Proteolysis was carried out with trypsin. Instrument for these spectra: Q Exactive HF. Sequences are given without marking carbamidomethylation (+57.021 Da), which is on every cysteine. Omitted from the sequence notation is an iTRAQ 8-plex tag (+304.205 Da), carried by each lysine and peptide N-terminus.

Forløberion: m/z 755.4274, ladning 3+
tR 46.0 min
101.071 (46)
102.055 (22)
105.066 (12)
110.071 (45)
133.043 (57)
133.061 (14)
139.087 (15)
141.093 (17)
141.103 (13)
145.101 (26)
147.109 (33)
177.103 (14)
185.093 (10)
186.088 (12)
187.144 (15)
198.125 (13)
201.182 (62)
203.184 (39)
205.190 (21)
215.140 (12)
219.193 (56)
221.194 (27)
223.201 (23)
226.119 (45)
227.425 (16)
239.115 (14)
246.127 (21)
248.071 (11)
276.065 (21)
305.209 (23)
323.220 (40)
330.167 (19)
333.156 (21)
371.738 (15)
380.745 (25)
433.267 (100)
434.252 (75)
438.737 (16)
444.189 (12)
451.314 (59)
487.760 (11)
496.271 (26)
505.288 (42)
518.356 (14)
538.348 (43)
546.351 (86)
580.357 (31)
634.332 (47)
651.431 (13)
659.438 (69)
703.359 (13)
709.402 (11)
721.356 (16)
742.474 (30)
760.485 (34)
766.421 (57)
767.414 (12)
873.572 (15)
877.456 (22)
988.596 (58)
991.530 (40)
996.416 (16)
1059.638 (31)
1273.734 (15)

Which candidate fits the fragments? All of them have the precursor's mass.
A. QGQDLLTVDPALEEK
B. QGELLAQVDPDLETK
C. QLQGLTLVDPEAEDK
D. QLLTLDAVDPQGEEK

D
The number of matched b and y ions is 4 for A, 2 for B, 5 for C and 14 for D.

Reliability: probable, 90%
Peaks accounted for:
mz,ion
101.07,immonium Q
102.06,immonium E
305.21,tag ion
330.17,internal-TLD
433.27,b1
438.74,y5-18^2+
451.31,y1
487.76,y6-17^2+
496.27,y6^2+
518.36,a2
546.35,b2
580.36,y2
659.44,b3
709.40,y3
742.47,b4-18
760.49,b4
766.42,y4
873.57,b5
877.46,y5-17
988.60,b6
991.53,y6
1059.64,b7
1273.73,b9